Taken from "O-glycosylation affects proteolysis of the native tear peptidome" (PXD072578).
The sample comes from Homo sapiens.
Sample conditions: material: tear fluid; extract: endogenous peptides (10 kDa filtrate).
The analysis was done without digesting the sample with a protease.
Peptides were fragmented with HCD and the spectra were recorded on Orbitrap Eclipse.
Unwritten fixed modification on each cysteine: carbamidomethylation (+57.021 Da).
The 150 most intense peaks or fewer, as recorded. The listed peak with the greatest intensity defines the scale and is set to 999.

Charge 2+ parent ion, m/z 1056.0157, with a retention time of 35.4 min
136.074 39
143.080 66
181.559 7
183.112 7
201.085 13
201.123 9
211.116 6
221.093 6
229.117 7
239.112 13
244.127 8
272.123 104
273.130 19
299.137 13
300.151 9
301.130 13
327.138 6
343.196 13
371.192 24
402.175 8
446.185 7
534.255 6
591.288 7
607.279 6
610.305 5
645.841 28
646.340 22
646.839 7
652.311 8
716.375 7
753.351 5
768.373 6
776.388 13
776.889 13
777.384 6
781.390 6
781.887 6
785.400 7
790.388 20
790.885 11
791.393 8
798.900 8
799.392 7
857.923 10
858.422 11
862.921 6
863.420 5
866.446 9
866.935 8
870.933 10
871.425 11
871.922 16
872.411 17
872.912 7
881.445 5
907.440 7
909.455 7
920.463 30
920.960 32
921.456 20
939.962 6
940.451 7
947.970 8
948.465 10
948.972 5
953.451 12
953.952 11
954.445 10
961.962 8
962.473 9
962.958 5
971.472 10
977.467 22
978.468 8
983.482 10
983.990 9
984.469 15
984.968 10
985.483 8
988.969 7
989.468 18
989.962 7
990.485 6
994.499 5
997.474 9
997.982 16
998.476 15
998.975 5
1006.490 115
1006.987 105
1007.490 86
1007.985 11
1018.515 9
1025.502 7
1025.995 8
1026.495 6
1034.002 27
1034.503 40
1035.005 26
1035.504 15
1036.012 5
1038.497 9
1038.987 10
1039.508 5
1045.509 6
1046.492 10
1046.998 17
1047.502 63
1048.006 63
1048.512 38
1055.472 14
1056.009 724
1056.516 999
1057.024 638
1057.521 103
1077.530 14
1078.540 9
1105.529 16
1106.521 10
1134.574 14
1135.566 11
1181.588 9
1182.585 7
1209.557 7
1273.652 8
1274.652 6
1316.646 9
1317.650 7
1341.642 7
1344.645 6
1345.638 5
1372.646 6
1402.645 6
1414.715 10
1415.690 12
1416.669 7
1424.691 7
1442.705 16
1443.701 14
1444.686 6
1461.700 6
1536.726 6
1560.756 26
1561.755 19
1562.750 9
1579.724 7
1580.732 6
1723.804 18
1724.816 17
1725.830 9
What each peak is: 272.123 is b3+, 143.080 is b2+, 1048.006 is precursor-NH3++ iso1, 1047.502 is precursor-NH3++, 136.074 is imm(Y), 1048.512 is precursor-NH3++ iso2, 920.960 is y15++ iso1, 920.463 is y15++, 645.841 is y10++, 1560.756 is y13-NH3+, 371.192 is b4+, 977.467 is b9+, 646.340 is y10++ iso1, 921.456 is y15++ iso2, 790.388 is b14-NH3++, 1561.755 is y13-NH3+ iso1, 989.468 is y8-NH3+, 1723.804 is y14-NH3+, 1046.998 is precursor-H2O++, 1724.816 is y14-NH3+ iso1, 1105.529 is b10+, 997.982 is b17++ iso1, 871.922 is b15-NH3++, 1442.705 is b13-NH3+, 998.476 is b17++ iso2, 1134.574 is y9+, 1443.701 is b13-NH3+ iso1, 1077.530 is a10+, 301.130 is internal HY, 343.196 is a4+, 239.112 is internal TH, 201.085 is internal AE, 953.451 is b16-NH3++, 953.952 is b16-NH3++ iso1, 790.885 is b14-NH3++ iso1, 870.933 is y14++, 997.474 is b17++, 1562.750 is y13-NH3+ iso2, 1725.830 is y14-NH3+ iso2, 1078.540 is a10+ iso1, 201.123 is internal EV-CO, 978.468 is b9+ iso1, 798.900 is b14++, 402.175 is internal THY, 961.962 is b16++, 652.311 is y5+, 791.393 is b14-NH3++ iso2, 1273.652 is y10-NH3+, 244.127 is a3+, 591.288 is b6+, 909.455 is y7+, 229.117 is internal EV, 1341.642 is b12-NH3+, 988.969 is b17-NH3++, 646.839 is y10++ iso2, 1274.652 is y10-NH3+ iso1, 534.255 is b5+, 221.093 is internal YG, 998.975 is b17++ iso3, 753.351 is y6+
Assignment: AAEVYGTERQPRTHYYAV [99%]
Monoisotopic mass: 2110.0232 Da | Protein match: Lactotransferrin (LTF, P02788) | Protein positions: 97-114 | Species: Homo sapiens | Observed mass: 2110.017 Da